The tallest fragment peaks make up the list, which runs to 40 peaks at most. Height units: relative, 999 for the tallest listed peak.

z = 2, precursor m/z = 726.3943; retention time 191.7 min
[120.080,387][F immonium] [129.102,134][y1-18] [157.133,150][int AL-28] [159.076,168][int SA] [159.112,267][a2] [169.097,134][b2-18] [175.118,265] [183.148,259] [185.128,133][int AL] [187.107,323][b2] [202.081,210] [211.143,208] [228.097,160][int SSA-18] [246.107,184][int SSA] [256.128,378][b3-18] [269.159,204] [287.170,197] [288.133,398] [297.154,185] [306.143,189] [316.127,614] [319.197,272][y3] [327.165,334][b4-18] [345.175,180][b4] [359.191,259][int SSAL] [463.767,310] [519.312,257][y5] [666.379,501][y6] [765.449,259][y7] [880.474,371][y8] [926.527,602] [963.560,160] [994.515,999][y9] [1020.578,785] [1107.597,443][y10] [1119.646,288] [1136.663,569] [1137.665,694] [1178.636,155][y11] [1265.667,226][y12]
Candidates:
* VSSALNDVFSLTAK: highly likely, 90%
Mods: none
Molecular formula: C64H106N16O22
Theoretical neutral mass: 1450.7668 Da
Bonds covered: 9 of 13
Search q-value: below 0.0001
Precursor neutral mass: 1450.774 Da

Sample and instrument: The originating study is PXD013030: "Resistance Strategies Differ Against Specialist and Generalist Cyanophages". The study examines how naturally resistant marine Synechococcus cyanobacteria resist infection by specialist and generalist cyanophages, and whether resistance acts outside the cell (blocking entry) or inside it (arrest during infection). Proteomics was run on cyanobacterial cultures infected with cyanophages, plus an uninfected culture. Sample conditions: organism: Synechococcus; treatment: cyanophage infection. Protease for the digest: trypsin. These are HCD spectra acquired on Q Exactive.